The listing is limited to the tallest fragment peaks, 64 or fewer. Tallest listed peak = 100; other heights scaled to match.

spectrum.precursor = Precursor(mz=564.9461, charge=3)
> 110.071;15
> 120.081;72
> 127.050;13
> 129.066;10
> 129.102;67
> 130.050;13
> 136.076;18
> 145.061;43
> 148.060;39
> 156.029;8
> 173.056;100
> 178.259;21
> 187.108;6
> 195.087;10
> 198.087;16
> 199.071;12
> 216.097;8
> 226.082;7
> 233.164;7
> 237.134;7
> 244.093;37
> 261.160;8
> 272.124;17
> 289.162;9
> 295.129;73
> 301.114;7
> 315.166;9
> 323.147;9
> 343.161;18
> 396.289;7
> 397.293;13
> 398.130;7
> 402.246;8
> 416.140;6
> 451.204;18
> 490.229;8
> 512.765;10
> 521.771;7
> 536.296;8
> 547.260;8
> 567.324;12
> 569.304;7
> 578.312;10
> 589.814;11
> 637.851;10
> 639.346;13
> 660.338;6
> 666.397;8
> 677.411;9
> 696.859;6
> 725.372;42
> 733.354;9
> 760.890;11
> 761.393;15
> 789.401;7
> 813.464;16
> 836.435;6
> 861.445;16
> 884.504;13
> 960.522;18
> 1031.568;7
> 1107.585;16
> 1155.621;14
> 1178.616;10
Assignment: DGAGDVAFVKHSTIFE
Estimated confidence: 0.99
Modifications: none
Calculated mass: 1691.8155 Da
Precursor mass error: +0.6 ppm
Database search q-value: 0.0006
Source protein: Serotransferrin (TF, P02787)
Residues: 216-231
Taxon: Homo sapiens
Observed mass: 1691.816 Da
Residues the ladder does not order: H11-I14
Peak annotations: 110.071 imm. H | 120.081 imm. F | 129.066 internal-GA | 130.050 y1-H2O | 145.061 a2 | 148.060 y1 | 173.056 b2 | 216.097 a3 | 226.082 b3-H2O | 233.164 internal-IF-CO | 244.093 b3 | 261.160 internal-IF | 272.124 internal-GDV | 295.129 y2 | 301.114 b4 | 343.161 internal-AGDV | 398.130 b5-H2O | 416.140 b5 | 589.814 y10++ | 639.346 y11++ | 696.859 y12++ | 725.372 y13++ | 733.354 y6 | 760.890 y14++ | 761.393 y14++ M+1 | 789.401 y15++ | 861.445 y7 | 960.522 y8 | 1107.585 y9 | 1178.616 y10

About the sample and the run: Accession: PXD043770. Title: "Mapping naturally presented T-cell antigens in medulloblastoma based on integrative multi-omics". Origin (species): Homo sapiens. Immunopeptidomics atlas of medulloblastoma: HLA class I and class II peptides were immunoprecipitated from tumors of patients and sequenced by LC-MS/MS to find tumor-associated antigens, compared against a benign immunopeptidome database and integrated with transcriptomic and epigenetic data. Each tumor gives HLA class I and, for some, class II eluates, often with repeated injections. The spectra come from peptides that were not subjected to protease digestion. MS instrument: Orbitrap Fusion Lumos | fragmentation: HCD.